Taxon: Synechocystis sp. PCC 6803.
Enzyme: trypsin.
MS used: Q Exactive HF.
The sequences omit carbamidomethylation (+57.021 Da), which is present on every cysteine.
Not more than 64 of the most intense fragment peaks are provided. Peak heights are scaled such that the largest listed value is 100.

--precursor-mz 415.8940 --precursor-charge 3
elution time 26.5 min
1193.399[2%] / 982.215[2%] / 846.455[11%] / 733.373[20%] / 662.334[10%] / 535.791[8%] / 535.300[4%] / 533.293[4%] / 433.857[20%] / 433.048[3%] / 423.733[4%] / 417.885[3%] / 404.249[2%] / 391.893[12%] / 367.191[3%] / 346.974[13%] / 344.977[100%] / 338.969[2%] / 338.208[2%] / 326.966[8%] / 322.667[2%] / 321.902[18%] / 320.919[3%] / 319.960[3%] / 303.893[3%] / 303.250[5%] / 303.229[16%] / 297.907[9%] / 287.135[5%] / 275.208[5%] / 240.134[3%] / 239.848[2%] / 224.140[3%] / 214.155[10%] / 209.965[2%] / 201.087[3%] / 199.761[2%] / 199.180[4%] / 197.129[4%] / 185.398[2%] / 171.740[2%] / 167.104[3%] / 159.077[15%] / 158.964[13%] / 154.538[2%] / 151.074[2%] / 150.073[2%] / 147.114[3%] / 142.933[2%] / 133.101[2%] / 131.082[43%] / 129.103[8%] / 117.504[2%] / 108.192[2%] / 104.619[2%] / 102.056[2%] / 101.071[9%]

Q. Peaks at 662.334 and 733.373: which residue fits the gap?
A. Taking the difference yields 71.039, in agreement with alanine (A), residue mass 71.037.

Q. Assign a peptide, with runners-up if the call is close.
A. SAQILAEEEKK, confident

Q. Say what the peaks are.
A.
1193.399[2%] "n/a" / 982.215[2%] "n/a" / 846.455[11%] "y7" / 733.373[20%] "y6" / 662.334[10%] "y5" / 535.791[8%] "y9-NH3(2+)" / 535.300[4%] "y9-H2O(2+)" / 533.293[4%] "y4" / 433.857[20%] "n/a" / 433.048[3%] "n/a" / 423.733[4%] "y7(2+)" / 417.885[3%] "n/a" / 404.249[2%] "y3" / 391.893[12%] "n/a" / 367.191[3%] "y6(2+)" / 346.974[13%] "n/a" / 344.977[100%] "n/a" / 338.969[2%] "n/a" / 338.208[2%] "n/a" / 326.966[8%] "n/a" / 322.667[2%] "y5-H2O(2+)" / 321.902[18%] "n/a" / 320.919[3%] "n/a" / 319.960[3%] "n/a" / 303.893[3%] "n/a" / 303.250[5%] "n/a" / 303.229[16%] "n/a" / 297.907[9%] "n/a" / 287.135[5%] "b3" / 275.208[5%] "y2" / 240.134[3%] "n/a" / 239.848[2%] "n/a" / 224.140[3%] "n/a" / 214.155[10%] "n/a" / 209.965[2%] "n/a" / 201.087[3%] "n/a" / 199.761[2%] "n/a" / 199.180[4%] "n/a" / 197.129[4%] "n/a" / 185.398[2%] "n/a" / 171.740[2%] "n/a" / 167.104[3%] "n/a" / 159.077[15%] "b2" / 158.964[13%] "n/a" / 154.538[2%] "n/a" / 151.074[2%] "n/a" / 150.073[2%] "n/a" / 147.114[3%] "y1" / 142.933[2%] "n/a" / 133.101[2%] "n/a" / 131.082[43%] "a2" / 129.103[8%] "y1-H2O" / 117.504[2%] "n/a" / 108.192[2%] "n/a" / 104.619[2%] "n/a" / 102.056[2%] "immonium E" / 101.071[9%] "immonium Q"

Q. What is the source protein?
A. ATP synthase subunit b (atpF, P27181), residues 74 to 84.

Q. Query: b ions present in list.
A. b2 and b3.

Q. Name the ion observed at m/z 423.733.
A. m/z: 423.733 | Ion: y7(2+) | Description: the last 7 residues (LAEEEKK), charge 2+